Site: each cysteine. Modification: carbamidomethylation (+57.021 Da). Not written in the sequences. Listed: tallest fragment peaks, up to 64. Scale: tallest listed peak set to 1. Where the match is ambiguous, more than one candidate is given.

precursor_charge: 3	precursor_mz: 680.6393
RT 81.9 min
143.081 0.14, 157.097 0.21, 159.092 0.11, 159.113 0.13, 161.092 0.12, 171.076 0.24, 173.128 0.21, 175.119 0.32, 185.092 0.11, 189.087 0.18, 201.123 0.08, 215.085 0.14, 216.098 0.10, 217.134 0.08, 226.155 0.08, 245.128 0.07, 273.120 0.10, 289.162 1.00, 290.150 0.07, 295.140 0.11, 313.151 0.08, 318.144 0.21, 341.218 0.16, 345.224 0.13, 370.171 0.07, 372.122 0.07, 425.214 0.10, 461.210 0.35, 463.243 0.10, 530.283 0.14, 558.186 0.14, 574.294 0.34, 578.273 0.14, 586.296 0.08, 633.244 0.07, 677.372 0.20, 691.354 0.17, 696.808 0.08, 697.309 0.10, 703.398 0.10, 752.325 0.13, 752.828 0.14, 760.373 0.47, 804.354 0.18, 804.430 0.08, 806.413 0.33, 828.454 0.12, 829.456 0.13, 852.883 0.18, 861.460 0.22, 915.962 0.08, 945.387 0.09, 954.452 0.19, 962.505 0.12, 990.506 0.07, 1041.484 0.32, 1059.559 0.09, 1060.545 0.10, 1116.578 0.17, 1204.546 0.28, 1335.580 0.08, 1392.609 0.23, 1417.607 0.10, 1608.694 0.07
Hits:
* STFPSQGMYSGHWLGDNR (99%)
Modifications: none
Formula: C89H126N26O28S
Error: +0.3 ppm
Share of listed intensity explained: 60%
Precursor neutral mass: 2038.896 Da
Peak labels: {"y1": 175.119, "y2": 289.162, "y4": 461.210, "y5": 574.294, "y6": 760.373, "y8": 954.452, "y9": 1041.484, "y10": 1204.546, "y11": 1335.580, "y12": 1392.609, "y12++": 696.808, "y14++": 804.354, "y15++": 852.883, "b2": 189.087, "y13-NH3++": 752.325, "b2-H2O": 171.076, "b3-H2O": 318.144, "a2": 161.092, "internal-PS-CO": 157.097, "internal-PS": 185.092, "internal-SQ": 216.098, "internal-FP-CO": 217.134, "internal-FP": 245.128, "internal-SQG": 273.120, "internal-PSQ-H2O": 295.140, "internal-PSQ": 313.151, "internal-PSQG": 370.171, "Imm-W": 159.092, "y12++ isotope": 697.309, "y13-NH3++ isotope": 752.828}

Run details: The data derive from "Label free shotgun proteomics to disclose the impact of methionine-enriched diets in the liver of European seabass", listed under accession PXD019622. Origin (species): Dicentrarchus labrax. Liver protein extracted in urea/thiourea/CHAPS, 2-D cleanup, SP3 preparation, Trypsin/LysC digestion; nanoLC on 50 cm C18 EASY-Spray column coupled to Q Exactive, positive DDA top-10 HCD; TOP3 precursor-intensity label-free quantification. Sample details: material: liver; time: 85 days of feeding. Proteolysis was carried out with trypsin. MS instrument: Q Exactive.